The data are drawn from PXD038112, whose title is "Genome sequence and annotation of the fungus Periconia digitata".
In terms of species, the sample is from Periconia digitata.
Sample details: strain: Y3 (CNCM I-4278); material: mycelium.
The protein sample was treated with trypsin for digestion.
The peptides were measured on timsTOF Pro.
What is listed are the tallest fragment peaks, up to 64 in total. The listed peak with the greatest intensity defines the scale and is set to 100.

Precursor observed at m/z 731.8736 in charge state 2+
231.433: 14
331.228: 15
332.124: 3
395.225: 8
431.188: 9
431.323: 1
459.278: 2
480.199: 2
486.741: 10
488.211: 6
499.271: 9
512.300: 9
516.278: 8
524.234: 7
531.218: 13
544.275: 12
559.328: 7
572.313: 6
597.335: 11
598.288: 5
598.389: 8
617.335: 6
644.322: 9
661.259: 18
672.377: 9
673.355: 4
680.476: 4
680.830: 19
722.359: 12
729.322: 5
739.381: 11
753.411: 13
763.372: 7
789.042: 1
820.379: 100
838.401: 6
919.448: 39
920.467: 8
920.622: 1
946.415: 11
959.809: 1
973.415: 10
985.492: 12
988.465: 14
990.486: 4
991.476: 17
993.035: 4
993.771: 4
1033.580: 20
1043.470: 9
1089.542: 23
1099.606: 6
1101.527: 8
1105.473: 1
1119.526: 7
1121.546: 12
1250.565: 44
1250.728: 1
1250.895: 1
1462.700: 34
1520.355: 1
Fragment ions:
* 331.228 = y3
* 820.379 = y8
* 919.448 = y9
* 990.486 = y10
* 1119.526 = y11
* 1250.565 = y12
* 544.275 = b5
* 486.741 = y10-H2O++
* 516.278 = a5
* 332.124 = internal MEA
Interpretation: VLMEAVGMDGEAIK
Reliability: probable, 90%
Molecular formula: C62H107N15O21S2
Monoisotopic mass: 1461.7207 Da
Share of listed intensity explained: 35%
Bonds covered: 6 of 13